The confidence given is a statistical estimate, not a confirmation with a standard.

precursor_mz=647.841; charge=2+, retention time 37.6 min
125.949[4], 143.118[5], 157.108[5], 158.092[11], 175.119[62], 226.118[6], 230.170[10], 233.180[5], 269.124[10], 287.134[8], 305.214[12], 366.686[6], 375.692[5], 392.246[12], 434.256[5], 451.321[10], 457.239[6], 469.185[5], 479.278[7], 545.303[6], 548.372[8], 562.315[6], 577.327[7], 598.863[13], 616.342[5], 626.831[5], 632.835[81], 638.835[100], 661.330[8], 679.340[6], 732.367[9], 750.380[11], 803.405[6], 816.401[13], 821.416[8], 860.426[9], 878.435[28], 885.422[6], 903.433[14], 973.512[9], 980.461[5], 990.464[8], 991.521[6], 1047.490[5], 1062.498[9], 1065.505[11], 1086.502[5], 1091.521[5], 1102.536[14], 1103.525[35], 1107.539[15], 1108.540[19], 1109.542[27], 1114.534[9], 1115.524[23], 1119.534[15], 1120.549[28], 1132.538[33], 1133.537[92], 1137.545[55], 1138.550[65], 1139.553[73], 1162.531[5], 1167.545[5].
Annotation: 175.119 y1+; 545.303 y5+; 616.342 y6+; 816.401 y8+; 903.433 y9+; 392.246 b1+; 479.278 b2+; 679.340 b4+; 750.380 b5+; 821.416 b6+; 878.435 b7+; 991.521 b8+; 157.108 y1-H2O+; 158.092 y1-NH3+; 287.134 y2-NH3+; 457.239 y4-NH3+; 885.422 y9-H2O+; 661.330 b4-H2O+; 732.367 b5-H2O+; 803.405 b6-H2O+; 860.426 b7-H2O+; 973.512 b8-H2O+; 638.835 p-H2O++; 305.214 cleaved tag
Interpretation: (tmtpro)-SSS(-h2o)MAAGLER
Assignment confidence: 85%
Share of listed intensity explained: 33%; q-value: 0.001; Protein match: BAR/IMD domain-containing adapter protein 2 (BAIAP2, Q9UQB8); Protein positions: 364-373; Species: Homo sapiens; Order not fixed by the main ion series: S3-M4

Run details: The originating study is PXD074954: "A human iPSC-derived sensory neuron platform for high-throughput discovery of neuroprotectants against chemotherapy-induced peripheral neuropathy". Source organism: Homo sapiens. The proteins had been digested by trypsin. For these measurements the instrument was Orbitrap Ascend and fragmentation was done by HCD.